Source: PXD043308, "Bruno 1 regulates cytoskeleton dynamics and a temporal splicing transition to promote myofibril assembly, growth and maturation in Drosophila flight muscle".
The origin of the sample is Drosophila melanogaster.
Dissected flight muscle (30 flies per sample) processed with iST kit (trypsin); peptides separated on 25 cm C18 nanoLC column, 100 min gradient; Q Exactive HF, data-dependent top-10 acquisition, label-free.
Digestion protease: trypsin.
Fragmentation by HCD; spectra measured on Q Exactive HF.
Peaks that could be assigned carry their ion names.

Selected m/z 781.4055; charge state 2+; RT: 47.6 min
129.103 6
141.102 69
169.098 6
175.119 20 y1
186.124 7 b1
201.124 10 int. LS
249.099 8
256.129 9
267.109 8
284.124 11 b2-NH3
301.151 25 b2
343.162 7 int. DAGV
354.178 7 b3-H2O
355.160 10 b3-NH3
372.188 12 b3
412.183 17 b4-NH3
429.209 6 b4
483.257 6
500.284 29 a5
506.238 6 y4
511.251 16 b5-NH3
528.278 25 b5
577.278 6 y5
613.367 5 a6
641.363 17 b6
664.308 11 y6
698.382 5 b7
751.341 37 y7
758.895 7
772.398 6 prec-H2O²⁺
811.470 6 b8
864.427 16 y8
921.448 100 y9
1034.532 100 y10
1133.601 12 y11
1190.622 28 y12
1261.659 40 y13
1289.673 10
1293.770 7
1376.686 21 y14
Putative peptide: [Carbamidomethyl]-KDAGVLGLSSAAMER
Posterior probability: 0.70
Other candidates: K[Carbamidomethyl]DAGVLGLSSAAMER (0.20)
Localization is not certain.
Protein: Troponin T, skeletal muscle (up, P19351)
Taxon: Drosophila melanogaster
Observed mass: 1560.796 Da